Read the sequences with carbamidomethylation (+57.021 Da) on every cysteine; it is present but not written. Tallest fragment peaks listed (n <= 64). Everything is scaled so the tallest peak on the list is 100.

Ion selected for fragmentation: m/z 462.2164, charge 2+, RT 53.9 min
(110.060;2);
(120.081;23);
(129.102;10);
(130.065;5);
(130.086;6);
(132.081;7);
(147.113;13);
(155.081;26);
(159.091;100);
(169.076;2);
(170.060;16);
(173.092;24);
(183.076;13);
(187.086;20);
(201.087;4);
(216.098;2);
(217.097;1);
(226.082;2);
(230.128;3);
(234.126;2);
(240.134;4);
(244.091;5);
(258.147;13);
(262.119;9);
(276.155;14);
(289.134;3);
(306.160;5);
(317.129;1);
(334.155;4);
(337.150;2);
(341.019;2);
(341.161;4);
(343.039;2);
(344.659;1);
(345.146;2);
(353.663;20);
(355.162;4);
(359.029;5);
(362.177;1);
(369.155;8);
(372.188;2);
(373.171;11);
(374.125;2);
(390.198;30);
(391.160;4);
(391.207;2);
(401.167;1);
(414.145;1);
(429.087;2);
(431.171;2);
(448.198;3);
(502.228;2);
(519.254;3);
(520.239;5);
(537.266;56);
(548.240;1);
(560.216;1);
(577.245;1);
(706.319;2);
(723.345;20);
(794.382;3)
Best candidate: EAWFNEK
Confidence: high
Close rivals: none
Modifications: none
Elemental formula: C43H58N10O13
Precursor neutral mass: 922.418 Da
Peptide ends: one end was not made by the enzyme
Order taken from the database: none
Assigned peaks:
mz,ion
159.09,Imm-W
537.27,y4
390.20,y3
173.09,a2
120.08,Imm-F
723.35,y5
353.66,y5-NH3++
276.16,y2
183.08,b2-H2O
258.15,y2-H2O
147.11,y1
373.17,y3-NH3
129.10,y1-H2O
262.12,internal-FN
369.16,b3-H2O
130.09,y1-NH3
306.16,internal-WF-CO
520.24,y4-NH3
244.09,internal-NE
201.09,b2
391.16,internal-FNE
334.16,internal-WF
794.38,y6
519.25,y4-H2O
448.20,internal-WFN
216.10,internal-NE-CO
706.32,y5-NH3
226.08,internal-NE-H2O
372.19,y3-H2O
362.18,y5++

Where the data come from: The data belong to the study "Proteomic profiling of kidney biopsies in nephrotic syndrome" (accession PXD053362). Sample source (organism): Homo sapiens. Experimental condition: material: laser-microdissected kidney biopsy tissue (FFPE); clinical group: idiopathic nephrotic syndrome. The protease used was trypsin. Instrument = Orbitrap Exploris 480; fragmentation = HCD.